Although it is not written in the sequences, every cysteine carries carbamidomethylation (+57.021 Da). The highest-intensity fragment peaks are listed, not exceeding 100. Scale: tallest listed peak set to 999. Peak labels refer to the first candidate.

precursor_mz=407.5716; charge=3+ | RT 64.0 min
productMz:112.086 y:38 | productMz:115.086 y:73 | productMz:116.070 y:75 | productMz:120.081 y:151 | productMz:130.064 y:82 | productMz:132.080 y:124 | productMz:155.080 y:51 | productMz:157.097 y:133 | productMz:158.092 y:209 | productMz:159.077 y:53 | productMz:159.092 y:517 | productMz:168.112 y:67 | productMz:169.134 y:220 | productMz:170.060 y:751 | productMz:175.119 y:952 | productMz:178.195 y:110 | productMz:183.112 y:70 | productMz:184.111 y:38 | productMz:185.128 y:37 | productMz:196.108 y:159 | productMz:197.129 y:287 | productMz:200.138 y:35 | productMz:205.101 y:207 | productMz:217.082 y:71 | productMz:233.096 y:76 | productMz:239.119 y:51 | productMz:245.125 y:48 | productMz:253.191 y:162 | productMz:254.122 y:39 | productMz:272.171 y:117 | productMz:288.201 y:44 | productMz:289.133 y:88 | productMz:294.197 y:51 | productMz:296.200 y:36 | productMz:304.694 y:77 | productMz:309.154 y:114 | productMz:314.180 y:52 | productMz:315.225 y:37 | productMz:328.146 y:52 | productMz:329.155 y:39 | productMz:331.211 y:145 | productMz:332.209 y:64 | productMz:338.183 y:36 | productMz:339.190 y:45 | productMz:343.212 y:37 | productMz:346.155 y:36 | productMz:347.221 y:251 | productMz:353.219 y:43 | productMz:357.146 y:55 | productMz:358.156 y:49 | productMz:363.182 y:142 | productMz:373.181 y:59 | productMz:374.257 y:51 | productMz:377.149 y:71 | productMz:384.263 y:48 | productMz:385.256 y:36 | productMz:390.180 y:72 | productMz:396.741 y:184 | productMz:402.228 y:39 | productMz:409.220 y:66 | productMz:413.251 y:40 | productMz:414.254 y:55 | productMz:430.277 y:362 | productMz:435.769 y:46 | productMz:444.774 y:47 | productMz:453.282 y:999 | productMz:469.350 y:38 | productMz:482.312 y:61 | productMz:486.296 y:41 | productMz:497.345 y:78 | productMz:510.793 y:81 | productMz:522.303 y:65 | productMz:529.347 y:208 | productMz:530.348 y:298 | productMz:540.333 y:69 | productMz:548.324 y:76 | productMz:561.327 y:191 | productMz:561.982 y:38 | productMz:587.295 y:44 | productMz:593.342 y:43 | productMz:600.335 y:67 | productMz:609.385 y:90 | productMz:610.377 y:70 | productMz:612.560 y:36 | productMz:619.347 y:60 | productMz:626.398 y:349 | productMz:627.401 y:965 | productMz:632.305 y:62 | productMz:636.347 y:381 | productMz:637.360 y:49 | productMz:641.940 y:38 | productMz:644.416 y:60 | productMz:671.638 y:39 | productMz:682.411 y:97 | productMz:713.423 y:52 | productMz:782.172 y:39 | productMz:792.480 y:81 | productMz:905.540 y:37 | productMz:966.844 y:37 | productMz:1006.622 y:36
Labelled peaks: y7^2+ at 453.282, y1 at 175.119, y5 at 636.347, y1-NH3 at 158.092, y6^2+ at 396.741, y3-H2O^2+ at 196.108, imm F at 120.081, y6 at 792.480, y8^2+ at 510.793, internal LK[Dimethyl]NL at 497.345, b2-H2O at 183.112, y3 at 409.220, y4 at 522.303, internal LK[Dimethyl]N at 384.263, y2-NH3 at 245.125, y7-NH3^2+ at 444.774, internal TDLK[Dimethyl] at 486.296, imm R-NH3 at 112.086
Possible identities:
- [Dimethyl]-ATDLK[Dimethyl]NLFSR (0.90)
Formula: C55H93N15O16; Cleavages seen: 7 of 9; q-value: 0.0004; Protein match: Scaffold attachment factor B1 (Safb, D3YXK2); Residues: 441-450; Residues whose order the peaks leave open: A1-T2, F8-S9

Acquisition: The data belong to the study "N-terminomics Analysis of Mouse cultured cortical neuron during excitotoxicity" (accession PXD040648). Species sampled: Mus musculus. The study asks which neuronal proteins are proteolytically processed during glutamate-induced excitotoxicity, using N-terminomics (TAILS) on cultured mouse cortical neurons. Untreated neurons and neurons treated with 100 µM glutamate, with or without 20 µM calpeptin, for 30 or 240 min were differentially dimethyl-labelled and combined 1:1, in three biological replicates. These runs appear to be fractions of a calpeptin plus glutamate, 240 min, replicate 3 mix. Experimental condition: strain: C57BL/6; material: primary cortical neurons (embryonic, 7 days in vitro); medium: neurobasal medium with B27; extract: N-terminal peptide enrichment (TAILS); fraction: fraction 1. Cleaved with trypsin. MS2 spectra: HCD, acquired on LTQ Orbitrap.